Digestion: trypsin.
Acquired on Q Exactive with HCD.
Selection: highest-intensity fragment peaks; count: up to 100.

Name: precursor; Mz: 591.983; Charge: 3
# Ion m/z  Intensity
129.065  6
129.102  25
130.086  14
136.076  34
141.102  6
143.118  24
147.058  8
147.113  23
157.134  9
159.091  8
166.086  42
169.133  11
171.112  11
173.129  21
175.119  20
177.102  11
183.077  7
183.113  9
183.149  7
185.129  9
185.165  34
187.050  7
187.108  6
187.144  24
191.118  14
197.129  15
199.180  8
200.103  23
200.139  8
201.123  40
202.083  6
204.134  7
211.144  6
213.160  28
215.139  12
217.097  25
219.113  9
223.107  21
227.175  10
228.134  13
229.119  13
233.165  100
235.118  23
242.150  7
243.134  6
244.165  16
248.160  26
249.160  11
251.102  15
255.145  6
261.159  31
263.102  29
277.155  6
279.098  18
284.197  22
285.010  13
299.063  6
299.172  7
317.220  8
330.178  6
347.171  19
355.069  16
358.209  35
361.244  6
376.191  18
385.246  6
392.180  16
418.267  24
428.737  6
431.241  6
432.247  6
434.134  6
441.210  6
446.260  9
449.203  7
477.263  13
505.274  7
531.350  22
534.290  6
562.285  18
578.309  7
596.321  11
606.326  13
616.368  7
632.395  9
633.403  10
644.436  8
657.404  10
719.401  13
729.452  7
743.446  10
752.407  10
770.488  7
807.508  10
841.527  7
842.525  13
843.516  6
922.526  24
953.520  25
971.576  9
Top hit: FDLFAQVPHLTFPGGK
P(correct): 99%
Mods: none; Elemental formula: C86H124N20O21; Calculated mass: 1772.9250 Da; Share of listed intensity explained: 18%; Backbone bonds with an ion: 11 of 15; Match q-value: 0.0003; Observed mass: 1772.927 Da
Peak labels:
- y4+, 358.209
- y3+, 261.159
- b2+, 263.102
- y9+, 953.520
- y1-H2O+, 129.102
- y1+, 147.113
- b3+, 376.191
- y1-NH3+, 130.086
- y7+, 719.401
- y9++, 477.263
- y6+, 606.326
- y5+, 505.274
- y2+, 204.134
- y8++, 428.737
- y2-NH3+, 187.108
Likely also present: GIGLAIAQVLAR [z=2] - b2+ 171.112, y1+ 175.119, b3+ 228.134, y6+ 657.404, y7+ 770.488, y8+ 841.527